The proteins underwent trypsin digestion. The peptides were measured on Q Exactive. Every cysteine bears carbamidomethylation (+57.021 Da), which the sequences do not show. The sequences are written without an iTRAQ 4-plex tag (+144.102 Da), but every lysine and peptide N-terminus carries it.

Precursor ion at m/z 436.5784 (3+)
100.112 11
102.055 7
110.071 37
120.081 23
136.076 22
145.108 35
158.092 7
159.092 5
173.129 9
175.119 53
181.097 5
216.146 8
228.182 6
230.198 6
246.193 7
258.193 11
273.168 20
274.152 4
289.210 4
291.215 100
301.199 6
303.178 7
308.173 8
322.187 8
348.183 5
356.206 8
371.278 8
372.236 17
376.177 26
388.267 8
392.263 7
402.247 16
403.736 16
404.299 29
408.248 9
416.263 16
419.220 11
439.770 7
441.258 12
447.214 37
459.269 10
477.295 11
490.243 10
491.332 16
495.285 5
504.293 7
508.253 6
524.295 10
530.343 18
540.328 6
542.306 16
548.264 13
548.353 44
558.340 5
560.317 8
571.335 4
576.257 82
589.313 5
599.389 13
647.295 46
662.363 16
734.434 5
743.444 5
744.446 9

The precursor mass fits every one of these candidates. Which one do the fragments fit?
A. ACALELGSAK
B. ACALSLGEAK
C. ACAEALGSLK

ACAEALGSLK, labeled C.

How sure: 99%
Identified fragments:
- 102.055: immonium E
- 145.108: tag ion
- 216.146: b1
- 291.215: y1
- 348.183: a2
- 376.177: b2
- 404.299: y2
- 419.220: a3
- 447.214: b3
- 491.332: y3
- 530.343: y4-H2O
- 548.264: a4
- 548.353: y4
- 576.257: b4
- 647.295: b5